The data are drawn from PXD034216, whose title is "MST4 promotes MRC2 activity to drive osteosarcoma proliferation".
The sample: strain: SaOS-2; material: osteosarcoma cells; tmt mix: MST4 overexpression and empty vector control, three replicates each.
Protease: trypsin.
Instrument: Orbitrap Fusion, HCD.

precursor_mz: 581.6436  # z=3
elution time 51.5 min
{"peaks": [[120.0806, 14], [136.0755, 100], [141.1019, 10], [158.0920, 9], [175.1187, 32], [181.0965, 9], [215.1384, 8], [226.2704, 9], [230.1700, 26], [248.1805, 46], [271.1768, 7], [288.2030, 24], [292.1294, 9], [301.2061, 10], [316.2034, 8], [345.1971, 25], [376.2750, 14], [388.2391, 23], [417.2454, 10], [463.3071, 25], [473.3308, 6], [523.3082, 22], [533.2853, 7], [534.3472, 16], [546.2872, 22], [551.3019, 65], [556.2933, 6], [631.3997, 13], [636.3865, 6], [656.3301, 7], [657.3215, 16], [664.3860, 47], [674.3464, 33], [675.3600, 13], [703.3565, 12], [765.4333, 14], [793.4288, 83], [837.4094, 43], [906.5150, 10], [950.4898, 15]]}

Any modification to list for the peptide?
Yes, the peptide bears a TMT 6/10/11-plex tag on the N-terminus.

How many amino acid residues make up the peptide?
The peptide has 12 residues.

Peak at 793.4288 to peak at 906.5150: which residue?
The distance between the peaks is 113.0862, which fits the residue mass of leucine or isoleucine (L/I), 113.0841.

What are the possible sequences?
[TMT6plex]-ASYLEIYQEEIR
Confidence: confident, 99%

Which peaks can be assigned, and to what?
136.0755 (imm. Y); 793.4288 (b5); 551.3019 (b3); 664.3860 (b4); 837.4094 (y6); 674.3464 (y5); 175.1187 (y1); 230.1700 (tag ion); 288.2030 (y2); 388.2391 (b2); 546.2872 (y4); 523.3082 (a3); 657.3215 (y5-17); 950.4898 (y7); 765.4333 (a5); 301.2061 (b1); 417.2454 (y3); 906.5150 (b6); 158.0920 (y1-17); 292.1294 (internal-YQ); 271.1768 (y2-17); 656.3301 (y5-18); 636.3865 (a4)

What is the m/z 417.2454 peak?
The ion at m/z 417.2454 is y3, corresponding to the last 3 residues (EIR), charge 1+.